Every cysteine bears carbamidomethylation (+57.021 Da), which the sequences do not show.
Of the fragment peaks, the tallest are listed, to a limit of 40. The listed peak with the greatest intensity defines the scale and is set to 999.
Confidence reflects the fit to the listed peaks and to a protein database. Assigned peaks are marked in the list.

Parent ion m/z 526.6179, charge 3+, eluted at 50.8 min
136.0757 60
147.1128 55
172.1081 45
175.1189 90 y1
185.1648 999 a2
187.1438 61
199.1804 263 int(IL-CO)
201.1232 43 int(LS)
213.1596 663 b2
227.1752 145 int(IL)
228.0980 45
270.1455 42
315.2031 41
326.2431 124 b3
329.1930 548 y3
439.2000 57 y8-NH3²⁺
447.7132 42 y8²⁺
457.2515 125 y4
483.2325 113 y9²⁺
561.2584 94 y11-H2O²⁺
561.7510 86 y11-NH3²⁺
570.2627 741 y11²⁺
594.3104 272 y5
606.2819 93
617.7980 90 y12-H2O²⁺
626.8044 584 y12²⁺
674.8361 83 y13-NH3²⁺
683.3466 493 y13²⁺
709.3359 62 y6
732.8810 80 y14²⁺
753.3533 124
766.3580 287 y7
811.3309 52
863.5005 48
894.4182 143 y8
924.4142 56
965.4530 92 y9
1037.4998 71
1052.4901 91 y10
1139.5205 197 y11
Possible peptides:
  IVILSSAQGDHQPGR: 99%
PTMs: none | Elemental formula: C67H112N22O22 | Calculated mass: 1576.8322 Da | Precursor error: -0.2 ppm | Share of listed intensity explained: 89% | Bonds covered: 13 of 14 | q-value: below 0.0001 | Residues whose order the peaks leave open: P13-G14

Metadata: Protease used: trypsin. Fragment spectra were generated by HCD and measured on Orbitrap Fusion.